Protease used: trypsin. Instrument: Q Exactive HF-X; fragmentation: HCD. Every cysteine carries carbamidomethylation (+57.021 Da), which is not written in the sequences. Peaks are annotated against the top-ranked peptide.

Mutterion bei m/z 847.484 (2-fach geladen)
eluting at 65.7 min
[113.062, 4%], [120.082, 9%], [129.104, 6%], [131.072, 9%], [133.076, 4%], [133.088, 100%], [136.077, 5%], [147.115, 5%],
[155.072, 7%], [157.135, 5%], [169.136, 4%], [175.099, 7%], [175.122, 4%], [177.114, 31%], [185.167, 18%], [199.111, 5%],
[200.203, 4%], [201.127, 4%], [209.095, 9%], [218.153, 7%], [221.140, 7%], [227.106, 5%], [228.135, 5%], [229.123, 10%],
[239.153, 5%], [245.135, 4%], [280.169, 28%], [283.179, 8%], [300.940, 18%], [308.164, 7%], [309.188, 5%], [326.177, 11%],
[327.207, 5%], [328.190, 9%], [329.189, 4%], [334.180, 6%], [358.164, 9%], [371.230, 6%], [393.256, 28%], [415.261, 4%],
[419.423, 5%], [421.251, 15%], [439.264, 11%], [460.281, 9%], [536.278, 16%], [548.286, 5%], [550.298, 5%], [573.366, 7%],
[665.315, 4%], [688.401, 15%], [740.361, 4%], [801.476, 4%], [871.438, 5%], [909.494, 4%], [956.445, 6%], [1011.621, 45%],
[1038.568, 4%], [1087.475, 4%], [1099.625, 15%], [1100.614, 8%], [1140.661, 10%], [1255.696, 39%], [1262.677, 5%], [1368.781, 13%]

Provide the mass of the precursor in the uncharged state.
1692.953 Da, calculated as (m/z − 1.00728) × 2.

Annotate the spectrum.
y1-H2O at 129.104, y1 at 147.115, a2 at 199.111, y2-NH3 at 201.127, b2-H2O at 209.095, y2 at 218.153, b2 at 227.106, b3-H2O at 308.164, b3 at 326.177, int. VID at 328.190, y3-H2O at 329.189, int. IDE at 358.164, b4-H2O at 421.251, b4 at 439.264, y4 at 460.281, b5-H2O at 536.278, y5 at 573.366, b6-H2O at 665.315, y6 at 688.401, y7 at 801.476, y9 at 1011.621, y10 at 1140.661, y11 at 1255.696, y12 at 1368.781

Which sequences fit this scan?
  EPVIDEPLIDILEAK - 90%